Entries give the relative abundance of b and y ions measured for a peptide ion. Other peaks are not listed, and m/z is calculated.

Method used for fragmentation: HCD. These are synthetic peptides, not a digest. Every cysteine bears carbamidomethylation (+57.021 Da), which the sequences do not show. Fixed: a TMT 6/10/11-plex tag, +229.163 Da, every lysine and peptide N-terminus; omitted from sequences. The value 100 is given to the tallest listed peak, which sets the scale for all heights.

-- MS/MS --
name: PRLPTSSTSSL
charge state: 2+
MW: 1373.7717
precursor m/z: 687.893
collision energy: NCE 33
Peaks
132.102 → 16 y1
219.134 → 50 y2
306.166 → 11 y3
397.758 → 9 b5²⁺
407.214 → 5 y4
441.274 → 8 b6²⁺
483.324 → 10 b2
484.790 → 23 b7²⁺
494.246 → 1 y5
535.314 → 57 b8²⁺
578.830 → 100 b9²⁺
596.408 → 9 b3
622.346 → 84 b10²⁺
779.378 → 6 y8
794.509 → 5 b5
881.541 → 6 b6
892.462 → 2 y9
968.573 → 10 b7
1069.620 → 13 b8
1156.652 → 15 b9
1243.684 → 4 b10

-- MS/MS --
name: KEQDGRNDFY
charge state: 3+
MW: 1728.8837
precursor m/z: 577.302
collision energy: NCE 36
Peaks
182.081 → 23 y1
294.218 → 9 b1²⁺
329.150 → 9 y2
358.739 → 20 b2²⁺
422.768 → 11 b3²⁺
480.282 → 100 b4²⁺
508.792 → 16 b5²⁺
701.378 → 14 b8²⁺
771.342 → 77 y6
886.369 → 9 y7
1014.428 → 9 y8
1143.470 → 11 y9

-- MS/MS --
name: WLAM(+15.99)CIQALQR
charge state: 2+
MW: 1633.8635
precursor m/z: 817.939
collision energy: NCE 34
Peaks
175.119 → 48 y1
303.178 → 10 y2
416.250 → 100 b1
487.299 → 12 y4
529.334 → 56 b2
600.371 → 37 b3
610.318 → 6 y10²⁺
615.357 → 10 y5
728.441 → 28 y6
747.406 → 8 b4
888.472 → 14 y7
907.437 → 5 b5
1020.521 → 4 b6
1035.507 → 3 y8
1106.545 → 7 y9
1148.579 → 3 b7
1219.629 → 8 y10

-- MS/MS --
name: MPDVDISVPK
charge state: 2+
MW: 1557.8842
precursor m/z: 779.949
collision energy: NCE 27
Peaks
361.211 → 80 b1
376.276 → 3 y1
458.263 → 1 b2
473.328 → 100 y2
572.397 → 8 y3
573.290 → 34 b3
599.848 → 8 y9²⁺
659.429 → 15 y4
672.359 → 6 b4
772.513 → 31 y5
787.386 → 36 b5
887.540 → 8 y6
900.470 → 7 b6
986.608 → 17 y7
987.502 → 7 b7
1086.570 → 21 b8
1198.688 → 28 y9

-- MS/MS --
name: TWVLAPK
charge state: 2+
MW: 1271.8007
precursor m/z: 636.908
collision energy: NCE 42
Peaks
331.218 → 47 b1
376.276 → 26 y1
473.328 → 100 y2
517.297 → 39 b2
544.366 → 22 y3
616.366 → 34 b3
657.450 → 10 y4
729.450 → 23 b4
756.518 → 3 y5
800.487 → 10 b5
942.597 → 2 y6

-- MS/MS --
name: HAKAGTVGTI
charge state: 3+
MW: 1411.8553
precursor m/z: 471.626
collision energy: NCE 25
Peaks
132.102 → 30 y1
233.150 → 22 y2
290.171 → 7 y3
367.229 → 2 b1
389.239 → 2 y4
398.266 → 6 b3²⁺
433.784 → 5 b4²⁺
512.819 → 43 b6²⁺
562.353 → 85 b7²⁺
590.864 → 100 b8²⁺
641.388 → 97 b9²⁺

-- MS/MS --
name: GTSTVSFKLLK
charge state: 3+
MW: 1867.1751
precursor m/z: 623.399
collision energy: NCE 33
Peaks
287.192 → 15 b1
376.276 → 83 y1
388.239 → 16 b2
475.271 → 7 b3
480.355 → 35 y4²⁺
489.360 → 48 y2
553.889 → 29 y5²⁺
576.319 → 21 b4
597.405 → 58 y6²⁺
602.444 → 47 y3
633.877 → 100 b8²⁺
646.939 → 21 y7²⁺
675.387 → 25 b5
690.419 → 65 b9²⁺
740.979 → 19 y9²⁺
746.961 → 48 b10²⁺
762.419 → 14 b6
791.503 → 17 y10²⁺
959.702 → 6 y4
1193.802 → 6 y6

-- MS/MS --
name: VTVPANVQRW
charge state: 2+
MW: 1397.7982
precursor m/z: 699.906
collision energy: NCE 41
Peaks
205.097 → 7 y1
329.239 → 61 b1
361.198 → 10 y2
430.286 → 90 b2
489.257 → 7 y3
529.355 → 100 b3
588.325 → 5 y4
597.861 → 4 b9²⁺
626.407 → 3 b4
697.445 → 28 b5
702.368 → 4 y5
773.405 → 4 y6
811.488 → 39 b6
870.458 → 45 y7
910.556 → 8 b7
969.526 → 11 y8
1038.615 → 6 b8
1070.574 → 27 y9

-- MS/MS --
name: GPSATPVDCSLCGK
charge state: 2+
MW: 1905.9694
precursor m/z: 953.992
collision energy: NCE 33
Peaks
287.192 → 6 b1
376.276 → 3 y1
433.297 → 6 y2
471.276 → 3 b3
542.314 → 8 b4
593.328 → 7 y3
632.815 → 1 y9²⁺
643.361 → 14 b5
706.412 → 2 y4
793.444 → 2 y5
810.900 → 1 y13²⁺
839.482 → 2 b7
954.509 → 100 b8
1068.502 → 3 y7
1264.623 → 8 y9
1365.670 → 2 y10